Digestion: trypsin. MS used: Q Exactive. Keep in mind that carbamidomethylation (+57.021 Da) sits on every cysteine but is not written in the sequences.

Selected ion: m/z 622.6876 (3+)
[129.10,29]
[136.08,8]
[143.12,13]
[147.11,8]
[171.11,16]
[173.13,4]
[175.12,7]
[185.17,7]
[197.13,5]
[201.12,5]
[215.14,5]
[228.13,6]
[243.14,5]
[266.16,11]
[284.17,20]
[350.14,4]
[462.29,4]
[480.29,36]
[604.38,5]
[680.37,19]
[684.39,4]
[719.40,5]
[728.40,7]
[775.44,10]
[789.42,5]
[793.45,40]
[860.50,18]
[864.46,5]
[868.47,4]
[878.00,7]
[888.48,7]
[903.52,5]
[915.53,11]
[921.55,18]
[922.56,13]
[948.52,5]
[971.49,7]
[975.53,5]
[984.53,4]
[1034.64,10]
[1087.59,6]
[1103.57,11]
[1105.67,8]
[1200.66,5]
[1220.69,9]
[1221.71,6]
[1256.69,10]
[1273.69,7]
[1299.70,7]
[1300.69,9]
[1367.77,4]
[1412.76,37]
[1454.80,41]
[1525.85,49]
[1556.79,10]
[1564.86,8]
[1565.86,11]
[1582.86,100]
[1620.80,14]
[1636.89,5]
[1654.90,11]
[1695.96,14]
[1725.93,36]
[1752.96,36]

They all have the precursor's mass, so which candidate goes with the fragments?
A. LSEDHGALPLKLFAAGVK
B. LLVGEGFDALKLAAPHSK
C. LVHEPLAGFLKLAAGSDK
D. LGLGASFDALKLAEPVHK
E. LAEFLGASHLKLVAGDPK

Chosen: D (LGLGASFDALKLAEPVHK). Number of matched b and y ions: 3 for A, 2 for B, 2 for C, 17 for D and 3 for E.

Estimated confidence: 0.99
Interpreted peaks: y(1) = 147.11, y(2) = 284.17, y(4) = 480.29, y(6) = 680.37, y(7) = 793.45, y(8) = 921.55, y(9) = 1034.64, y(10) = 1105.67, y(11) = 1220.69, y(12) = 1367.77, y(12)++ = 684.39, y(13) = 1454.80, y(14) = 1525.85, y(16) = 1695.96, y(17) = 1752.96, b(2) = 171.11, b(16) = 1582.86, y(1)-H2O = 129.10, y(2)-H2O = 266.16, y(7)-H2O = 775.44, y(13)-NH3++ = 719.40, y(17)-NH3++ = 868.47, b(16)-H2O = 1564.86, b(16)-NH3 = 1565.86, a(2) = 143.12, int(PV) = 197.13, int(GLG) = 228.13, int(SFD) = 350.14